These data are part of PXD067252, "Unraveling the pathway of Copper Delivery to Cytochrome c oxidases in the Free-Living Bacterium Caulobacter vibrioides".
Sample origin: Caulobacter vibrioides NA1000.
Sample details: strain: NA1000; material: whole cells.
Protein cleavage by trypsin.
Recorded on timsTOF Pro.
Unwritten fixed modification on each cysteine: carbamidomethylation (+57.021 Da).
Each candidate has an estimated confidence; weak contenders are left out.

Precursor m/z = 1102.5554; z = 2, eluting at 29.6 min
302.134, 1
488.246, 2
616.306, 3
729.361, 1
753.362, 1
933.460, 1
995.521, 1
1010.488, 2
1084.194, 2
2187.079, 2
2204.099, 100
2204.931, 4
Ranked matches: {"AIGQGDVSPVAGASAAVHGAPTDR": "60%"}
Neutral mass: 2203.096 Da
Interpreted peaks:
488.246 y_4
616.306 y_6
753.362 y_7
1010.488 y_22(2+)
995.521 b_11
2204.099 p